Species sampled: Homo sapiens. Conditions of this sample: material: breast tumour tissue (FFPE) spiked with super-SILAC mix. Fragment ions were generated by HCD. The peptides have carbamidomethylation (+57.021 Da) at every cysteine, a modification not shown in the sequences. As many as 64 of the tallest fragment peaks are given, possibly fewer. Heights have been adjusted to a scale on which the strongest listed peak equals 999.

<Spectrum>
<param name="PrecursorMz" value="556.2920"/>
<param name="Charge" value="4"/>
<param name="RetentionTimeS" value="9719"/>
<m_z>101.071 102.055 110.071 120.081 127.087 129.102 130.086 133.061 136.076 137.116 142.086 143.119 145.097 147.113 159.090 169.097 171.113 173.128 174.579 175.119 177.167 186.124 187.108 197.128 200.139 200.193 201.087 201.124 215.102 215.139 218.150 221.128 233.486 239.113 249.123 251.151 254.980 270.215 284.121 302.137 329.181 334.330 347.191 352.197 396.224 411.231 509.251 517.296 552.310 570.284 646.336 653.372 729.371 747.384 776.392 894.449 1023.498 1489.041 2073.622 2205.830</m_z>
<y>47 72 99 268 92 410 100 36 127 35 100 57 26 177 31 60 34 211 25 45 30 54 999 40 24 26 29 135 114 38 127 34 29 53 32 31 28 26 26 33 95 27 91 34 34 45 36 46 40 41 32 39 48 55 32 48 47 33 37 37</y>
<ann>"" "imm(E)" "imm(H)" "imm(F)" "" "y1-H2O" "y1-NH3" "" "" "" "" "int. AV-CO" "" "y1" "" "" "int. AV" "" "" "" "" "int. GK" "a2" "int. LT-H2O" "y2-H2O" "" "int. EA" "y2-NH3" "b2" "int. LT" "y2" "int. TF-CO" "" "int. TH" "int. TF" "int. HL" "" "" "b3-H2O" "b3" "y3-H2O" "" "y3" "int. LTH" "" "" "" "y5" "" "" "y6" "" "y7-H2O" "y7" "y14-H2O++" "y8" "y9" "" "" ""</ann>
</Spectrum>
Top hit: DVSLTHLTFGKEFTEAVEAK (very high)
Modifications: none; Chemical formula: C100H156N24O33; Mass error: +5.5 ppm; Share of listed intensity explained: 72%; Protein match: Prohibitin 1 (PHB1, P35232); Location: 167-186; Protein's organism: Homo sapiens; Neutral mass: 2221.139 Da